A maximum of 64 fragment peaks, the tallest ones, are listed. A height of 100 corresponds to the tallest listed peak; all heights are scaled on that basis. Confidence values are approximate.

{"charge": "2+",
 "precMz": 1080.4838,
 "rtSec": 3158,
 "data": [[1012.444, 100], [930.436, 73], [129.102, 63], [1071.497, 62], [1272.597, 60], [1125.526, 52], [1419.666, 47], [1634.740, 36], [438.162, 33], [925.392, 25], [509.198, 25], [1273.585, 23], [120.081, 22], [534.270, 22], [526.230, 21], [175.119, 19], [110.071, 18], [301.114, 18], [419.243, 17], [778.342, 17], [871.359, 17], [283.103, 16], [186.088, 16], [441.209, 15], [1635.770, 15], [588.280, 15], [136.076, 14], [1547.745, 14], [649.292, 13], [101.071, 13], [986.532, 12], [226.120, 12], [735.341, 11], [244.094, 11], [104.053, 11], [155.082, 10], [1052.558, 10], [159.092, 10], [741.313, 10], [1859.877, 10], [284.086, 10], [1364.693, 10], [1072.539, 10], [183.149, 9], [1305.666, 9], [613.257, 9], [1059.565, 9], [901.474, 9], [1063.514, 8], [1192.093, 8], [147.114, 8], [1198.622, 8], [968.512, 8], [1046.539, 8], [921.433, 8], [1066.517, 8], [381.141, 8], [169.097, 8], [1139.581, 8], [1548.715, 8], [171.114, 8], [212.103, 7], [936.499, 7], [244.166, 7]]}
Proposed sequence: QGDPGASQFFISFEDDLMR
Conf.: fairly confident, 90%
Runners-up: n/a
Modified residues: none
Elemental formula: C95H138N24O32S
Matched intensity: 69%
Cleavages seen: 13 of 18
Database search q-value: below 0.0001
Organism: Akkermansia muciniphila
Precursor neutral mass: 2158.953 Da
Order not fixed by the main ion series: Q1-G2, P4-A6, S12-F13, L17-M18
Annotated peaks:
175.119 → y1
419.243 → y3
534.270 → y4
649.292 → y5
778.342 → y6
1012.444 → y8
1125.526 → y9
1272.597 → y10
1419.666 → y11
1547.745 → y12
1634.740 → y13
1859.877 → y16
930.436 → y16^2+
186.088 → b2
301.114 → b3
526.230 → b6
613.257 → b7
741.313 → b8
921.433 → y16-18^2+
283.103 → b3-18
284.086 → b3-17
381.141 → b4-17
438.162 → b5-17
509.198 → b6-17
871.359 → b9-17
101.071 → a1
1071.497 → parent-18^2+
155.082 → internal-PG
226.120 → internal-PGA
441.209 → internal-PGASQ
588.280 → internal-PGASQF
104.053 → imm(M)
120.081 → imm(F)

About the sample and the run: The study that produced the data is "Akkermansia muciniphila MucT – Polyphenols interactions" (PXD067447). Sample from Akkermansia muciniphila ATCC BAA-835. Experimental condition: strain: MucT (ATCC BAA-835); material: cells; medium: basal medium; treatment: vehicle control; time: 12 h. Proteins were digested with trypsin. Run on Orbitrap Exploris 480, fragmented with HCD.